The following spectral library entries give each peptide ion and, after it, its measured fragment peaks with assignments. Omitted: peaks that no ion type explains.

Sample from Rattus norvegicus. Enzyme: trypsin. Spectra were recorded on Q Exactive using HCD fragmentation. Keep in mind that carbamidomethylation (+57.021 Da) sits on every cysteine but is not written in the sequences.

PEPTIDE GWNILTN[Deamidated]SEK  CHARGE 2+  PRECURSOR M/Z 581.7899
147.112   459 y1
159.092   204 immonium W
216.113   1000 a2
244.108   822 b2
258.145   246 y2-H2O
358.152   508 b3
363.185   486 y3
478.215   539 y4
561.255   127 y5-H2O
579.262   764 y5
674.341   127 y6-H2O
692.346   893 y6
805.426   251 y7
902.441   116 y8-NH3
919.471   528 y8
ID confidence: secure

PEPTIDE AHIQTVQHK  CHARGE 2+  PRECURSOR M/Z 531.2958
147.112   225 y1
181.109   167 a2
209.103   1000 b2
223.155   47 int. HI-CO
251.150   58 int. HI
266.161   76 y2-H2O
284.167   125 y2
322.186   189 b3
395.205   53 y3-NH3
412.228   48 y3
450.248   39 b4
495.778   81 y8^2
511.297   43 y4
533.284   32 b5-H2O
612.344   115 y5
650.362   39 b6
722.389   53 y6-H2O
723.376   112 y6-NH3
740.407   141 y6
778.417   54 b7
835.481   31 y7-H2O
853.490   293 y7
ID confidence: secure

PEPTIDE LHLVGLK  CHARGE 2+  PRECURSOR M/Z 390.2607
147.113   858 y1
223.156   343 a2
251.150   1000 b2
260.197   95 y2
270.181   197 int. LVG
317.218   282 y3
333.718   423 y6^2
364.233   187 b3
407.240   94 int. HLVG
416.288   228 y4
492.328   89 a5
520.326   196 b5
529.370   615 y5
666.432   143 y6
ID confidence: secure